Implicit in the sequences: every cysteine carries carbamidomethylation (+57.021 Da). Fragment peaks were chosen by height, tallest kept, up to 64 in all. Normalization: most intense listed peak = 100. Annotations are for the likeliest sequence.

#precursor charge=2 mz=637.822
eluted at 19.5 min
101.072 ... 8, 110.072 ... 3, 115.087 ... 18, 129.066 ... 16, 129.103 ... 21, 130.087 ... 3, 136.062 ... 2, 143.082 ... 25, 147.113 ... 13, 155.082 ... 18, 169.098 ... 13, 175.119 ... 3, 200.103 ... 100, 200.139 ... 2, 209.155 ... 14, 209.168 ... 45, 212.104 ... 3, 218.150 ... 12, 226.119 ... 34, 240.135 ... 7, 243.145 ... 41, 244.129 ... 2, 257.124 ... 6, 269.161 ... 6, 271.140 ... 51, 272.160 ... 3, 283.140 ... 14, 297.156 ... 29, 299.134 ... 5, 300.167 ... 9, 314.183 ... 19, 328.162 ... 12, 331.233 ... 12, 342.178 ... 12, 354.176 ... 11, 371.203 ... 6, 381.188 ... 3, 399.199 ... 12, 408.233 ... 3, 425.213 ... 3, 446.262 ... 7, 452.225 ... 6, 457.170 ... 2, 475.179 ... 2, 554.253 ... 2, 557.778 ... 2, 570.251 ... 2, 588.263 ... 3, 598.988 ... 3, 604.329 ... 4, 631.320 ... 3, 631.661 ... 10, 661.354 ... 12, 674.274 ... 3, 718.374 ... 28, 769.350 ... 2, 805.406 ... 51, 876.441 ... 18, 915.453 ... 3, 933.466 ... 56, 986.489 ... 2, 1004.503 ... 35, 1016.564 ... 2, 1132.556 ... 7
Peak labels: 147.113 (y1+), 218.150 (y2+), 331.233 (y3+), 446.262 (y4+), 604.329 (y6+), 661.354 (y7+), 718.374 (y8+), 805.406 (y9+), 876.441 (y10+), 933.466 (y11+), 1004.503 (y12+), 1132.556 (y14+), 143.082 (b2+), 200.103 (b3+), 271.140 (b4+), 342.178 (b5+), 399.199 (b6+), 129.103 (y1-H2O+), 130.087 (y1-NH3+), 200.139 (y2-H2O+), 915.453 (y11-H2O+), 986.489 (y12-H2O+), 557.778 (y14-H2O++), 381.188 (b6-H2O+), 452.225 (b7-H2O+), 115.087 (a2+), 243.145 (a4+), 314.183 (a5+), 371.203 (a6+), 101.072 (internal-AG-CO), 129.066 (internal-AG), 257.124 (internal-GAAG)
Top hit: AAGAAGASGGGTDLAK
Estimated probability: 99%
Close rivals: none
Backbone bonds with an ion: 13 of 15 | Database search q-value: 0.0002 | Precursor neutral mass: 1273.629 Da | Order not shown by the fragments: G11-T12

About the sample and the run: The sample originates from Macrostomum lignano. Conditions of this sample: strain: DV1; material: tail tissue; extract: deglycosylated. Proteins were cut into peptides with trypsin. Spectra were recorded on Q Exactive using HCD fragmentation.